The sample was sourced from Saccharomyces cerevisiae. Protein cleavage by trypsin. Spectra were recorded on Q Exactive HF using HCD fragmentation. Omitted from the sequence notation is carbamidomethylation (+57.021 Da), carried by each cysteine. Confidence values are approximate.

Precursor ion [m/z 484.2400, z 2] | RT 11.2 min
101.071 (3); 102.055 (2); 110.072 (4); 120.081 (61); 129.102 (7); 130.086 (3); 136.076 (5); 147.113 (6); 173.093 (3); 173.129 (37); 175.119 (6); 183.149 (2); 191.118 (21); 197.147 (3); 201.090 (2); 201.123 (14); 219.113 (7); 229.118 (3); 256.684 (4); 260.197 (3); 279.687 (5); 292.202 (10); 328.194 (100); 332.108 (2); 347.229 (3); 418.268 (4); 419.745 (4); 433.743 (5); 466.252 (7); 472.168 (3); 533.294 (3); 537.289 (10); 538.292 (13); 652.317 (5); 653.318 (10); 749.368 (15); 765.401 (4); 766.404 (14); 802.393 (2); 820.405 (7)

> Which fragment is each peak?
147.113: y_1; 260.197: y_2; 347.229: y_3; 418.268: y_4; 533.294: y_5; 749.368: y_7; 820.405: y_8; 219.113: b_2; 129.102: y_1-H2O; 130.086: y_1-NH3; 201.123: y_4-NH3^2; 802.393: y_8-H2O; 191.118: a_2; 332.108: int. SED; 102.055: imm. E; 120.081: imm. F

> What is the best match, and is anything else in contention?
FASEDASIK
Conf.: confident

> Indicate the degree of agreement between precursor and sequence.
The calculated m/z is 484.2402, so the error is -0.4 ppm.